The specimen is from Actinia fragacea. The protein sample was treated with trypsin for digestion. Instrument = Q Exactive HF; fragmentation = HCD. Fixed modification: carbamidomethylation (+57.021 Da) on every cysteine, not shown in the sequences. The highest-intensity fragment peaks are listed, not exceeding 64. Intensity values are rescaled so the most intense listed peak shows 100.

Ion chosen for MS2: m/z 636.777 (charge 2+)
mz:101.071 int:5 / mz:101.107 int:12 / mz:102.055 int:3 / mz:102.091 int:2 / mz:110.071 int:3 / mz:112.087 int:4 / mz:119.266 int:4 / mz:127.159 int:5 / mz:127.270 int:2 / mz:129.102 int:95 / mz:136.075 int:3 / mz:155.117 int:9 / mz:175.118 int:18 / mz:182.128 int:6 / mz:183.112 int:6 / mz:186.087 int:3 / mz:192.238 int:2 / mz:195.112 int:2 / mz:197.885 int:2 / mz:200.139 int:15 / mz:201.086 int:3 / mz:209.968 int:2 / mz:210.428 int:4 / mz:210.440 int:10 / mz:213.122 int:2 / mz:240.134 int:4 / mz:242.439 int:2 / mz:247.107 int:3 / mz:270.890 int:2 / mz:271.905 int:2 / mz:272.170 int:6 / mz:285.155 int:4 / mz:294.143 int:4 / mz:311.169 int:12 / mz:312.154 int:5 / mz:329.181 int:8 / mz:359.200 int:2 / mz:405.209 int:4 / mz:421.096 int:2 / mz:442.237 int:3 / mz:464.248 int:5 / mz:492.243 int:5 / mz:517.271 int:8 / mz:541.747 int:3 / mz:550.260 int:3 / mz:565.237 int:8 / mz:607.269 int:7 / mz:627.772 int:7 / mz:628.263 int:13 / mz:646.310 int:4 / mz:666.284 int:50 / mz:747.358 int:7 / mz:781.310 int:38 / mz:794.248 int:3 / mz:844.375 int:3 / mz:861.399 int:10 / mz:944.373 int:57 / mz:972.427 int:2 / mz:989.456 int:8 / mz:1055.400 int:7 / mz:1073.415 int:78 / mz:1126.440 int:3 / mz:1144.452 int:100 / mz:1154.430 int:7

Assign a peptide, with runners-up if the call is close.
1) KAEYDTCTER: 99%

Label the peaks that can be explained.
175.118 [y1]; 405.209 [y3]; 565.237 [y4]; 666.284 [y5]; 781.310 [y6]; 944.373 [y7]; 1073.415 [y8]; 1144.452 [y9]; 200.139 [b2]; 329.181 [b3]; 492.243 [b4]; 607.269 [b5]; 1055.400 [y8-H2O]; 1126.440 [y9-H2O]; 182.128 [b2-H2O]; 183.112 [b2-NH3]; 311.169 [b3-H2O]; 312.154 [b3-NH3]; 101.107 [a1]; 464.248 [a4]; 627.772 [p-H2O++]; 628.263 [p-NH3++]; 201.086 [int(AE)]; 102.055 [imm(E)]; 112.087 [imm(R-NH3)]; 136.075 [imm(Y)]

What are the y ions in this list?
y1, y3, y4, y5, y6, y7, y8 and y9.